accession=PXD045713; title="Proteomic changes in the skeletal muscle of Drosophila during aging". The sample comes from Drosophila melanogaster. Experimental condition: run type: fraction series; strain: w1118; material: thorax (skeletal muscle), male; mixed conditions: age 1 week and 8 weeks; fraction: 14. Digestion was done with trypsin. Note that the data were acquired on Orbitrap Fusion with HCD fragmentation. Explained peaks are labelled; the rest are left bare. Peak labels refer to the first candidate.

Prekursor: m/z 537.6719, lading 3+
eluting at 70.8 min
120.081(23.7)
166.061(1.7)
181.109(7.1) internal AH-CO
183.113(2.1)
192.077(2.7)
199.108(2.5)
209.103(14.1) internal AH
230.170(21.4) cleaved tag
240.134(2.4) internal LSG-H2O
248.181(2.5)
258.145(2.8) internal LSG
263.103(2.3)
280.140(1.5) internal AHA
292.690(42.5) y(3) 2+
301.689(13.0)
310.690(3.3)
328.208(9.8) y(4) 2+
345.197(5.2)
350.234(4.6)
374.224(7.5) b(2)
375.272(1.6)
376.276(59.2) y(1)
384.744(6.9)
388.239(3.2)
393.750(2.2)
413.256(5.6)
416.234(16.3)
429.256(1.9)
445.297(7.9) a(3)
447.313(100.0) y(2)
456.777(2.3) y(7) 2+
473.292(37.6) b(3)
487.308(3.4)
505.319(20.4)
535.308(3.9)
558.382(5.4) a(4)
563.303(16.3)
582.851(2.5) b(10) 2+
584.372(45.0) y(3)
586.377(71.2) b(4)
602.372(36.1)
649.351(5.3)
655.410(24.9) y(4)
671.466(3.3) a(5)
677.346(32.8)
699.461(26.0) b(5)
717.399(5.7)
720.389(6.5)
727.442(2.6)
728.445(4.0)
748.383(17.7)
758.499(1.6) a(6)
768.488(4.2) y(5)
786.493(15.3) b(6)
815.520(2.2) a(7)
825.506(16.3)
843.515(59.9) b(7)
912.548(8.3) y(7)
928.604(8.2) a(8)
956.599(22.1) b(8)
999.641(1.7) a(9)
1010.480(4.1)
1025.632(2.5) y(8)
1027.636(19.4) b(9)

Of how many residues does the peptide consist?
12 residues.

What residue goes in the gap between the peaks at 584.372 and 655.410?
Here the gap is 71.038, a match for alanine (A) with its residue mass of 71.037.

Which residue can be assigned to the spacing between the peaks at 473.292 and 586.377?
A difference of 113.085 is observed; it matches leucine or isoleucine (L/I), residue mass 113.084.

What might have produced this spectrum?
(+229.16)-GSVLLSGLAHAK(+229.16)
Certainty: near certain
Other candidates: none found

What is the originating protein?
RE37995p (mIF2, Q8MS23), residues 366 to 377.

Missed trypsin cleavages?
None.